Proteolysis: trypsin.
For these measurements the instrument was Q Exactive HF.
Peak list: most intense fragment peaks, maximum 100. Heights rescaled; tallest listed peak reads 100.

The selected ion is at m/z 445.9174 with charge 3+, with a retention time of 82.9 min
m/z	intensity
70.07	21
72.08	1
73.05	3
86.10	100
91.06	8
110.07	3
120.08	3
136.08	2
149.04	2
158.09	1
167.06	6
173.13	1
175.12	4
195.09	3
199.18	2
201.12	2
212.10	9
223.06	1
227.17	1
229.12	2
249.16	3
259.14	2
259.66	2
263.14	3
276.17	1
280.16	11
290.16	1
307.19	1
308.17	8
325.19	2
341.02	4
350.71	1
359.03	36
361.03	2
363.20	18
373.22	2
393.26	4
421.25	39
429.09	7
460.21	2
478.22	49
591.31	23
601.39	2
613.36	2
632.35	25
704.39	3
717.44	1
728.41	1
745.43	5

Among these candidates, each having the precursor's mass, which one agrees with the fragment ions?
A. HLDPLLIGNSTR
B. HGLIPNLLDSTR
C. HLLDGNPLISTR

B, which is HGLIPNLLDSTR.

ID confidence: 99%
Peak identities:
m/z 175.12: y1 +R
m/z 276.17: y2 +T
m/z 363.20: y3 +S
m/z 478.22: y4 +D
m/z 591.31: y5 +L
m/z 704.39: y6 +L
m/z 195.09: b2 +HG
m/z 308.17: b3 +L
m/z 421.25: b4 +I
m/z 259.66: b5^2+ +P
m/z 632.35: b6 +N
m/z 745.43: b7 +L
m/z 373.22: b7^2+
m/z 158.09: y1-NH3
m/z 259.14: y2-NH3
m/z 460.21: y4-H2O
m/z 290.16: b3-H2O
m/z 728.41: b7-NH3
m/z 717.44: a7
m/z 199.18: internal LI-CO
m/z 201.12: internal LD-CO
m/z 212.10: internal PN
m/z 227.17: internal LI
m/z 229.12: internal LD
m/z 325.19: internal IPN
m/z 70.07: imm. P
m/z 86.10: imm. L/I
m/z 110.07: imm. H